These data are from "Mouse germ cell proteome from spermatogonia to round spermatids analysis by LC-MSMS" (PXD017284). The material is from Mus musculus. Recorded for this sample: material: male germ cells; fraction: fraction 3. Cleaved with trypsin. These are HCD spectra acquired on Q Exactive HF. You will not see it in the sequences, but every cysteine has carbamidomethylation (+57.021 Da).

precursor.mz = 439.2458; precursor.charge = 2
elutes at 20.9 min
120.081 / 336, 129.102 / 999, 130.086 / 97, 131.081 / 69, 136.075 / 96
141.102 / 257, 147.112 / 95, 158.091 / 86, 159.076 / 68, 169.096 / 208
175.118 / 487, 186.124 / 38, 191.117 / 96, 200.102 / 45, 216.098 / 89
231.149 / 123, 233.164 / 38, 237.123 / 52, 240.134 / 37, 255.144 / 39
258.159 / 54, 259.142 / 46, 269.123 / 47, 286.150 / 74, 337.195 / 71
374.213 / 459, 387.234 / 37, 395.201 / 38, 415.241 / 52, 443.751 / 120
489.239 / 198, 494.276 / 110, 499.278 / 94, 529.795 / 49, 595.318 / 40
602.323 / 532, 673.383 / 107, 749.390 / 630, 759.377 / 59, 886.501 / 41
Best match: KFLDAQR, near certain
Mods: none
Theoretical neutral mass: 876.4818 Da
Mass error: -5.4 ppm
Bonds covered: 5 of 6
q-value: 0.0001
Protein: Vacuolar protein sorting-associated protein 11 homolog (Vps11, Q91W86)
Protein positions: 426-432
Taxon: Mus musculus
Order not shown by the fragments: A5-Q6
Peaks accounted for: 175.118 = y1; 374.213 = y3; 489.239 = y4; 602.323 = y5; 749.390 = y6; 158.091 = y1-NH3; 286.150 = y2-NH3; 258.159 = b2-H2O; 259.142 = b2-NH3; 200.102 = int. AQ; 120.081 = Imm-F